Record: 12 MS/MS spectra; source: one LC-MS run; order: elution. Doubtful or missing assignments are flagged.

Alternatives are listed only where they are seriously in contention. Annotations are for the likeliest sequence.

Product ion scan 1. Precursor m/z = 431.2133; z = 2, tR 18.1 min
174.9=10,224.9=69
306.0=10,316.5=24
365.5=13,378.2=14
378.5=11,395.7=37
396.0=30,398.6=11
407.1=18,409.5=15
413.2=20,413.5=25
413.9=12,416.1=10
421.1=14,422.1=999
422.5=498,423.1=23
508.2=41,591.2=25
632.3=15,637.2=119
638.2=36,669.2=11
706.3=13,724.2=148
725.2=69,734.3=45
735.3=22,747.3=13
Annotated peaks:
224.9: b2
422.1: parent-H2O^2
508.2: y4
637.2: y5
638.2: y5 iso1
724.2: y6
725.2: y6 iso1
Sequences that fit: {"HSEFVSR": 0.99}
PTMs: none | Molecular formula: C37H56N12O12 | Calculated mass: 860.4141 Da

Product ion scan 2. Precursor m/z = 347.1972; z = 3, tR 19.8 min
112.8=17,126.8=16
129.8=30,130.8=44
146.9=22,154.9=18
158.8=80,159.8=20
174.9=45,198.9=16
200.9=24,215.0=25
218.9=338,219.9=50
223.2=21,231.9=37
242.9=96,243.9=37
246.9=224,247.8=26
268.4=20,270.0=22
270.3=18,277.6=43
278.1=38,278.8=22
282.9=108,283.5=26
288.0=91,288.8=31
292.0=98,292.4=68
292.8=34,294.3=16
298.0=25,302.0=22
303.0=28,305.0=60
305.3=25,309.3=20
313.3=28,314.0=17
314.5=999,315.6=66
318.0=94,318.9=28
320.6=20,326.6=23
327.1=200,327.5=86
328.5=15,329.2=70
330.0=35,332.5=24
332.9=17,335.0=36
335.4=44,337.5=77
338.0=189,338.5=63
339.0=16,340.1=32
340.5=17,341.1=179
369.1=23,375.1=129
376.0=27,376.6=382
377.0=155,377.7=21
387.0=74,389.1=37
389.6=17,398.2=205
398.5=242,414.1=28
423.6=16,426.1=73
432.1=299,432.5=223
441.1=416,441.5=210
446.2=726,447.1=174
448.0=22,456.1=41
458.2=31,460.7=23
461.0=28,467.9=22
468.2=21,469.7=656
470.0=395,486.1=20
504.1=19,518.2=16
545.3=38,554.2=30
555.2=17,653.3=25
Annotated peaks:
174.9: y1
282.9: y4^2
288.0: y2 or b3
341.1: parent-H2O^3
375.1: b4
376.0: b4 iso1
376.6: y6^2 or b7^2
469.7: y8^2
Sequences that fit: {"TSVSTYLLR": 0.90}
PTMs: none | Molecular formula: C46H78N12O15 | Calculated mass: 1038.5710 Da | From protein: Sigma-70, region 4 family protein (DLJ82_7541, A0A2Z4YRN5)

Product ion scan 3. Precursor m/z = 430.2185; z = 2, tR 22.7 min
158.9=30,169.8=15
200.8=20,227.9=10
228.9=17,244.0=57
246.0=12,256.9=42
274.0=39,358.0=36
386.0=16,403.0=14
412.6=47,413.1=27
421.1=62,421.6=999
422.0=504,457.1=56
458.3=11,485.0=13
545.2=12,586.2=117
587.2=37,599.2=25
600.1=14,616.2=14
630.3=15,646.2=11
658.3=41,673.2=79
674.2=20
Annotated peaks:
244.0: y2
274.0: b2
358.0: y3
421.1: parent-H2O^2
422.0: parent-NH3^2
457.1: y4
458.3: y4 iso1
586.2: y5
587.2: y5 iso1
599.2: b5-NH3
616.2: b5
673.2: y6
674.2: y6 iso1
Sequences that fit: {"WSEVNPK": 0.99}
PTMs: none | Molecular formula: C39H58N10O12 | Calculated mass: 858.4236 Da

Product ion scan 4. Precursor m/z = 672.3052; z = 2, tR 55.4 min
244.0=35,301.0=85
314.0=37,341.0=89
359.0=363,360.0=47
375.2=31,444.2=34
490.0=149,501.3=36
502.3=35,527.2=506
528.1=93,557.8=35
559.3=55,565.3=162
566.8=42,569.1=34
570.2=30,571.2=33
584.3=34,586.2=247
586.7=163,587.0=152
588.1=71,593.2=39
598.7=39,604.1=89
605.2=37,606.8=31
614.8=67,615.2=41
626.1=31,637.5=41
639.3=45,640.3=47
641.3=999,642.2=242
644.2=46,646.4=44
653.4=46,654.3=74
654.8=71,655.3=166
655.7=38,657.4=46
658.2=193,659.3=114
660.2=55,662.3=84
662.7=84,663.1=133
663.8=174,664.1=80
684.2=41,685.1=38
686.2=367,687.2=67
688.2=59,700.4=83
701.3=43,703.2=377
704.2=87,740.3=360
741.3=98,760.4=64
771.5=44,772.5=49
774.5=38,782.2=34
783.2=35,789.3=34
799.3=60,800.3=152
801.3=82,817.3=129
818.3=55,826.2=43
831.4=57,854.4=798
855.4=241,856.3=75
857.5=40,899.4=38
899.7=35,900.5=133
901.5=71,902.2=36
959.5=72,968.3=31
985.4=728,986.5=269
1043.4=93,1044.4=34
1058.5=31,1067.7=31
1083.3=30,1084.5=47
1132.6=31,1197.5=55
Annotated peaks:
301.0: y3
341.0: b3-H2O
359.0: b3
360.0: b3 iso1
490.0: b4
527.2: y5
528.1: y5 iso1
586.7: y10^2
604.1: b5
605.2: b5 iso1
641.3: y6
642.2: y6 iso1
663.1: parent-H2O^2
686.2: b6-NH3
687.2: b6-NH3 iso1
703.2: b6
704.2: b6 iso1
740.3: y7
741.3: y7 iso1
799.3: b7-H2O
800.3: b7-NH3
801.3: b7-NH3 iso1
817.3: b7
818.3: b7 iso1
854.4: y8
855.4: y8 iso1
985.4: y9
986.5: y9 iso1
1043.4: b9
1044.4: b9 iso1
1083.3: b10-NH3
1197.5: b11
Sequences that fit: {"DGWMNVNPEGPK": 0.99}
PTMs: none | Molecular formula: C58H86N16O19S | Calculated mass: 1342.5976 Da

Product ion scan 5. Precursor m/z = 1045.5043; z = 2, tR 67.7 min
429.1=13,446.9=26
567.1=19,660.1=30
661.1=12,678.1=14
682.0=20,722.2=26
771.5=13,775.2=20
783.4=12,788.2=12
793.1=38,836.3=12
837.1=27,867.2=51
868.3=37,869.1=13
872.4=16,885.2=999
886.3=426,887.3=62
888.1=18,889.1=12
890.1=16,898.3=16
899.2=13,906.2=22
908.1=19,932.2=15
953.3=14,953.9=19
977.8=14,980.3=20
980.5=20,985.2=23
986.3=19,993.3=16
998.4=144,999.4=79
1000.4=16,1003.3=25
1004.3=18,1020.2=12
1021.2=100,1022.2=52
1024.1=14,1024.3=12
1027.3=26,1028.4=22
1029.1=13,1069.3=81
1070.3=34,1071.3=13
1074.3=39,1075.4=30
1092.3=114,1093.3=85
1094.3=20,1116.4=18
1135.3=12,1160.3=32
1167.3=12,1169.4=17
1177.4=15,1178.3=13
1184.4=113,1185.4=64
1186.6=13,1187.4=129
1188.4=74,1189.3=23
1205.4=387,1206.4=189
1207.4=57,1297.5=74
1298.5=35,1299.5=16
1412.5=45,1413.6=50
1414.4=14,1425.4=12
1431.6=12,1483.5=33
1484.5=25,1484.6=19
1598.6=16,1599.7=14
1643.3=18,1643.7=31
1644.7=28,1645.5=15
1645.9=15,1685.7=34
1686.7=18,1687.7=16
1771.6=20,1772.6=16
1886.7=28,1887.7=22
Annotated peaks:
446.9: y4
775.2: b8-H2O
793.1: b8
867.2: y8-H2O
885.2: y8
886.3: y8 iso1
906.2: b9
998.4: y9
999.4: y9 iso1
1003.3: b10-H2O
1004.3: b10-H2O iso1
1021.2: b10
1022.2: b10 iso1
1069.3: y10
1070.3: y10 iso1
1074.3: b11-H2O
1075.4: b11-H2O iso1
1092.3: b11
1093.3: b11 iso1
1184.4: y11
1185.4: y11 iso1
1187.4: b12-H2O
1205.4: b12
1206.4: b12 iso1
1297.5: y12
1298.5: y12 iso1
1413.6: b14-NH3
1414.4: b14-NH3 iso1
1483.5: y14
1484.5: y14 iso1
1643.7: b16
1644.7: b16 iso1
1685.7: y16
1686.7: y16 iso1
1886.7: b18
Sequences that fit: {"AIGYSDADLDALPQNVQDGK": 0.99}
PTMs: none | Molecular formula: C89H140N24O34 | Calculated mass: 2088.9964 Da

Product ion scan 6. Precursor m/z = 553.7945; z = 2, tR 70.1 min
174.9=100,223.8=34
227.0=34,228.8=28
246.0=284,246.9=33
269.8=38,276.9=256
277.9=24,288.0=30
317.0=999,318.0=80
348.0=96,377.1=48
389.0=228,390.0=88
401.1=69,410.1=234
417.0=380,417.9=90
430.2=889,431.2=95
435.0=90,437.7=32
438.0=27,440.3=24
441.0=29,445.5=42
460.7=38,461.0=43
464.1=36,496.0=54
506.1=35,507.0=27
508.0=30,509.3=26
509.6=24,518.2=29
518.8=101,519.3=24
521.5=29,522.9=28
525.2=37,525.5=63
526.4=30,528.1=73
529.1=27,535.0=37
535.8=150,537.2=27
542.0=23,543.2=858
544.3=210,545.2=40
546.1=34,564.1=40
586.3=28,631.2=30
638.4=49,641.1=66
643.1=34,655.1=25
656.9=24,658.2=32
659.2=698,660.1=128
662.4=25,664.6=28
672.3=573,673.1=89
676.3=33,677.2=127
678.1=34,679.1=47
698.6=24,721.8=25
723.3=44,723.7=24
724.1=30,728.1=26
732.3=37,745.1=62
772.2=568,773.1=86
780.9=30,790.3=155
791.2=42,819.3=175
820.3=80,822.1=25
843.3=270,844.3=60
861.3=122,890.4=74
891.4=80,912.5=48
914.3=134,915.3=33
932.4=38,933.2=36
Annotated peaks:
174.9: y1
246.0: y2
288.0: b3
317.0: y3
410.1: y7^2
417.0: b4-H2O
417.9: b4-H2O iso1
430.2: y4
431.2: y4 iso1
435.0: b4
543.2: y5
544.3: y5 iso1
564.1: b5
659.2: b6-H2O
660.1: b6-H2O iso1
672.3: y6
673.1: y6 iso1
677.2: b6
678.1: b6 iso1
772.2: b7-H2O
773.1: b7-H2O iso1
790.3: b7
791.2: b7 iso1
819.3: y7
820.3: y7 iso1
843.3: b8-H2O
844.3: b8-H2O iso1
861.3: b8
890.4: y8
914.3: b9-H2O
915.3: b9-H2O iso1
932.4: b9
Sequences that fit: {"ESAFEILAAR": 0.50, "ESAFELLAAR": 0.50}
The sequence fits with Ile and with Leu.

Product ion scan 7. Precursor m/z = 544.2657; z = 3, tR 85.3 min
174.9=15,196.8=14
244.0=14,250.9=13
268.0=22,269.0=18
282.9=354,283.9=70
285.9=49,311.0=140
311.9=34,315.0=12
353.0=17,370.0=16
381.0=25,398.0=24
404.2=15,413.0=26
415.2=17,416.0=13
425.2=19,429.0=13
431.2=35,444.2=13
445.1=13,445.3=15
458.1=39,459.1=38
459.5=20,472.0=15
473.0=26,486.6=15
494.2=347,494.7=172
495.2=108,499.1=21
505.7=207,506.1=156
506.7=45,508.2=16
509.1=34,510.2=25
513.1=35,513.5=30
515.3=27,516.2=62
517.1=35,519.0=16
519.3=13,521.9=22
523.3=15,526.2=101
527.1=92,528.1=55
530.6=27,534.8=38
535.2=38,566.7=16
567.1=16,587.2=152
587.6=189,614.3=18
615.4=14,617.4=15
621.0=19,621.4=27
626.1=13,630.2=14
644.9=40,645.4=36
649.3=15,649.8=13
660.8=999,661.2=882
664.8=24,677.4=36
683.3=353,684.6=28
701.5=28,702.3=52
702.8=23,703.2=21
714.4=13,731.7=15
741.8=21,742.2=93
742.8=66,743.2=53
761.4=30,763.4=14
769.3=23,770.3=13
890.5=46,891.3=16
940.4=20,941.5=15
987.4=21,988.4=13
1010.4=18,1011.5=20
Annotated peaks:
282.9: a2
311.0: b2
505.7: y8^2
587.6: y9^2
621.4: b4
660.8: y10^2
742.2: y11^2
Sequences that fit: {"FYFYPAQFWPHK": 0.99}
PTMs: none | Molecular formula: C86H103N17O16 | Calculated mass: 1629.7769 Da

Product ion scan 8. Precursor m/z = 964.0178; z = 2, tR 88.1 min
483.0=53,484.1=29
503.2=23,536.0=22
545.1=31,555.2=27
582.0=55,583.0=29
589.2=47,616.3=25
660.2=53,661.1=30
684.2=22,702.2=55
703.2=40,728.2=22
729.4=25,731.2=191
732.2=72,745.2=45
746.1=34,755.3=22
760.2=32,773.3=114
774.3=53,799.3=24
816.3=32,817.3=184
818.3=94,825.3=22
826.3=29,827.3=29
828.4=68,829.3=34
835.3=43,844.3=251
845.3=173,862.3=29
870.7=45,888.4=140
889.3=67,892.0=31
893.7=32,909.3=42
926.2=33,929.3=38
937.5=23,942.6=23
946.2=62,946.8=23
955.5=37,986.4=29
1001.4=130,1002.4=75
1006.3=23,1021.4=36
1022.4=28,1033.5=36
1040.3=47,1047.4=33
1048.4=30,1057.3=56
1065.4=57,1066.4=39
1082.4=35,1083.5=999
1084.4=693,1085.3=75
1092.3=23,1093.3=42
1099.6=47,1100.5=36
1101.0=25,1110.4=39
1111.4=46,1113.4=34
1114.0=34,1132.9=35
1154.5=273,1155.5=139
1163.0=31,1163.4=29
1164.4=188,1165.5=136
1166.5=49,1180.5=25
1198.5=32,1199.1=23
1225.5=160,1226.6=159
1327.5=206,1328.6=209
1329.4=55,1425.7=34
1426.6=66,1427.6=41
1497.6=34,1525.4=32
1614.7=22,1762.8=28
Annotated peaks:
589.2: b6
684.2: b7-H2O
702.2: b7
731.2: y6
732.2: y6 iso1
755.3: b8-H2O
773.3: b8
774.3: b8 iso1
826.3: b9-H2O
828.4: y7
829.3: y7 iso1
844.3: b9
845.3: b9 iso1
929.3: y8
986.4: y9
1065.4: y10-H2O
1083.5: y10
1084.4: y10 iso1
1099.6: b12
1100.5: b12 iso1
1154.5: y11
1155.5: y11 iso1
1225.5: y12
1762.8: y18-NH3
Sequences that fit: {"FAAIDAIAAPGTPLNESLR": 0.90}
PTMs: none | Molecular formula: C86H139N23O27 | Calculated mass: 1926.0211 Da | From protein: Tim44 domain-containing protein (HLI17_05130, A0A7Y2R1Z3)

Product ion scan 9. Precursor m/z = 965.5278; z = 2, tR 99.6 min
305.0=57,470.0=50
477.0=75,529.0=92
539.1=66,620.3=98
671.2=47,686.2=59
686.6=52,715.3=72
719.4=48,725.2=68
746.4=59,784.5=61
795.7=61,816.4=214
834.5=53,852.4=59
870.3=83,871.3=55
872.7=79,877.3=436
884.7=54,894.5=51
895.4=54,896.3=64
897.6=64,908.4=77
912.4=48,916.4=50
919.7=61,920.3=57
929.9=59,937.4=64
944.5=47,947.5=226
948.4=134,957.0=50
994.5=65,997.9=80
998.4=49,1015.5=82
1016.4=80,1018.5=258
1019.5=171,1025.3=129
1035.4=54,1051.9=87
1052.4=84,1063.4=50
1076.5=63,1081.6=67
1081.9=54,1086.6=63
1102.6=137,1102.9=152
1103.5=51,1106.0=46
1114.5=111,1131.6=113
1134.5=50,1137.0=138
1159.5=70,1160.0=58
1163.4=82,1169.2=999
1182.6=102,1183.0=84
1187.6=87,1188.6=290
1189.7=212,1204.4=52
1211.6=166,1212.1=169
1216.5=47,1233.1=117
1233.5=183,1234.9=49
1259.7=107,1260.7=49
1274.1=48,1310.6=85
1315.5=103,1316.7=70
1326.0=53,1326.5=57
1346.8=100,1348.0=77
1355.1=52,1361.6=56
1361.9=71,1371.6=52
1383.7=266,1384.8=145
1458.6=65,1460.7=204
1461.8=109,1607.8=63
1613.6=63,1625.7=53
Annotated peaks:
620.3: y6
671.2: b7
719.4: y7
725.2: b8-NH3
894.5: b10-H2O
895.4: b10-NH3
912.4: b10
947.5: y9
948.4: y9 iso1
1018.5: y10
1019.5: y10 iso1
1081.6: b12-NH3
1114.5: y11-NH3
1131.6: y11
1188.6: y12
1189.7: y12 iso1
1211.6: b13
1259.7: y13
1260.7: y13 iso1
1310.6: b14
1346.8: y14
1383.7: a15
1460.7: y15
1461.8: y15 iso1
1607.8: b17-H2O
1625.7: b17
Sequences that fit: {"IAGDINSAGLADLVTTISAK": 0.99}
PTMs: none | Molecular formula: C83H144N22O30 | Calculated mass: 1929.0419 Da

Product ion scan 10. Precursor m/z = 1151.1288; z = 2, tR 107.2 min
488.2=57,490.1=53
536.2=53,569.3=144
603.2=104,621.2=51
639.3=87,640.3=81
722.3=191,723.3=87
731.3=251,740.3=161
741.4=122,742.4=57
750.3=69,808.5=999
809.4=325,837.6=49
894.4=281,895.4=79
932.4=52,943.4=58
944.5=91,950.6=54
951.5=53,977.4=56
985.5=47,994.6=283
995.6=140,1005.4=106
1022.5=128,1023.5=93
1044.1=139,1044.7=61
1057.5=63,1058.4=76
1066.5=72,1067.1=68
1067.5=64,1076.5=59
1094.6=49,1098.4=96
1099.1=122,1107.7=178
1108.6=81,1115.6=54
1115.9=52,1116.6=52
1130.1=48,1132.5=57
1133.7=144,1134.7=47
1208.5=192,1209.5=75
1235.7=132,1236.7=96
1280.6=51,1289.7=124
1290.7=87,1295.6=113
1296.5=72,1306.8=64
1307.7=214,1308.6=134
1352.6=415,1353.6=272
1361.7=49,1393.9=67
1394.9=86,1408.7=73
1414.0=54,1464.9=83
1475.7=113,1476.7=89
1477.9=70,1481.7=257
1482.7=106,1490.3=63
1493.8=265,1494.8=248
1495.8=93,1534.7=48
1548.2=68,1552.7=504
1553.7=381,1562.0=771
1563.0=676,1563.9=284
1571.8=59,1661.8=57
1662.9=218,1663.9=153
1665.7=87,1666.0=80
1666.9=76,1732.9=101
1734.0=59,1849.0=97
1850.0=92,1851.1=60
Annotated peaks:
569.3: y5
639.3: b7
740.3: b8
808.5: y8
809.4: y8 iso1
837.6: b9
994.6: y9
995.6: b11
1066.5: b12
1067.1: y21^2
1107.7: y10
1108.6: y10 iso1
1115.6: y22^2
1235.7: y11
1236.7: y11 iso1
1289.7: b14-H2O or y12-NH3
1306.8: y12
1307.7: b14
1308.6: b14 iso1
1393.9: y13
1464.9: y14
1475.7: b15-H2O
1493.8: b15
1494.8: b15 iso1
1562.0: y15
1563.0: y15 iso1
1661.8: b17
1662.9: y16
1663.9: y16 iso1
1732.9: b18
1734.0: b18 iso1
1849.0: y17
1850.0: y17 iso1
Sequences that fit: {"APGGGIWTPASAQLWPAAPAILR": 0.99}
PTMs: none | Molecular formula: C108H165N29O27 | Calculated mass: 2300.2430 Da

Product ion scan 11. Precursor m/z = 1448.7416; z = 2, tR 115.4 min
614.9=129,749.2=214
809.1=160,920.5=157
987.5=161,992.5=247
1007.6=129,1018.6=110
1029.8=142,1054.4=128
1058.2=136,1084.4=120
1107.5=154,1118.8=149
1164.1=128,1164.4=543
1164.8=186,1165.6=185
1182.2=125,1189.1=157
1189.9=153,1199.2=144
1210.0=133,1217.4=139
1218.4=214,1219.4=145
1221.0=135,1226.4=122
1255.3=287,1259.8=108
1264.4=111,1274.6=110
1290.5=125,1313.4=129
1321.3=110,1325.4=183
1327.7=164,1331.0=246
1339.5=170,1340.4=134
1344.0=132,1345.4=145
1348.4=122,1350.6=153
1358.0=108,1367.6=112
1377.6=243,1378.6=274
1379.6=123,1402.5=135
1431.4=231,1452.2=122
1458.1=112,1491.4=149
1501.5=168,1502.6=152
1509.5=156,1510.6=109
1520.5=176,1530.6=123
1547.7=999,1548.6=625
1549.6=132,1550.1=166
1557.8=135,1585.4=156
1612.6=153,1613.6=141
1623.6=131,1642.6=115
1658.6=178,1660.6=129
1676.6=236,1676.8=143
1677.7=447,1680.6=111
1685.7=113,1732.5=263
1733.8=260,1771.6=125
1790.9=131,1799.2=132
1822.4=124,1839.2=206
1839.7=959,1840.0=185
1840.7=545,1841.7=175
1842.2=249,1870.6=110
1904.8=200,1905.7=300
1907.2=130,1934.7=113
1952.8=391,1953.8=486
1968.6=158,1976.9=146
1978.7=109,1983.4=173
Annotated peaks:
614.9: b7
749.2: y7
920.5: y17^2
992.5: y9
1107.5: y10
1164.4: y11
1290.5: y25^2
1377.6: y13
1501.5: b15-H2O
1547.7: y15
1548.6: y15 iso1
1676.6: y16
1732.5: b17
1839.7: y17
1904.8: b19
1952.8: y18
1953.8: y18 iso1
Sequences that fit: {"AMNAAGVTEVIYEGINVGDKDFSALIAK": 0.99}
PTMs: none | Molecular formula: C128H206N32O42S | Calculated mass: 2895.4688 Da

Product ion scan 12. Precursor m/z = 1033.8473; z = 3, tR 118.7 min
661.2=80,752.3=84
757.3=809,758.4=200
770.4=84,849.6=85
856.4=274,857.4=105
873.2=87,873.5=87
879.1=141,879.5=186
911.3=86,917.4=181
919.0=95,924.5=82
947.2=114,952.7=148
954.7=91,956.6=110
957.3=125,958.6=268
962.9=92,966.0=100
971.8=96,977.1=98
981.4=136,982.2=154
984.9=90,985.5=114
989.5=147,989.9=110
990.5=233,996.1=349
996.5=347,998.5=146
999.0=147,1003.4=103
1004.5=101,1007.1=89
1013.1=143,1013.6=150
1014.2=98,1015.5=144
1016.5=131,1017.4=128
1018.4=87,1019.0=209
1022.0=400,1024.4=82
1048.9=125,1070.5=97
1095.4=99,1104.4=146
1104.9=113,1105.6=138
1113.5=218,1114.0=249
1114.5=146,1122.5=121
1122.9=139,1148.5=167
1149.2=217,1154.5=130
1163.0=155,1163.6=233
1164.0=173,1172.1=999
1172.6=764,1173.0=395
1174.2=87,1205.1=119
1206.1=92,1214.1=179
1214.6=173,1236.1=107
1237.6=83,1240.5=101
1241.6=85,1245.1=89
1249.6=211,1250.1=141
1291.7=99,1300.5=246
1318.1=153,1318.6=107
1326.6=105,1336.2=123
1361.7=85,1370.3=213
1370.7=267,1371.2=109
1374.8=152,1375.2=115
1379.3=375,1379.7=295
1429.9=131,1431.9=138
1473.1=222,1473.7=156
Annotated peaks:
757.3: y6
758.4: y6 iso1
770.4: b16^2
849.6: y14^2
856.4: y7
857.4: y7 iso1
956.6: y16^2
998.5: b20^2
1013.1: y17^2
1048.9: y18^2 or b21^2
1104.4: y9
1122.5: b22^2
1172.1: b23^2
1214.1: y21^2
1370.3: b27^2 or y25-H2O^2
1379.3: y25^2
1429.9: y12
Sequences that fit: {"ADGVSATAMAEAILTHMPLDTFVPEAVWR": 0.99}
PTMs: none | Molecular formula: C138H215N35O42S2 | Calculated mass: 3098.5205 Da | From protein: Ribose ABC transporter (HLI17_32310, A0A7Y2RBN6)

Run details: The sample was taken from Rhizobium cf. leguminosarum. Whole-cell lysates in SDS buffer, acetone precipitation, urea/thiourea resuspension, TCEP reduction, chloroacetamide alkylation, overnight trypsin digestion, C18 StageTip cleanup; label-free DDA on LTQ Orbitrap Elite. Recorded for this sample: material: whole cell lysate; treatment: sulfoquinovose. Cleavage enzyme: trypsin. MS/MS on LTQ Orbitrap Elite, fragmentation by CID. Fragment m/z values are accurate only to about 0.5.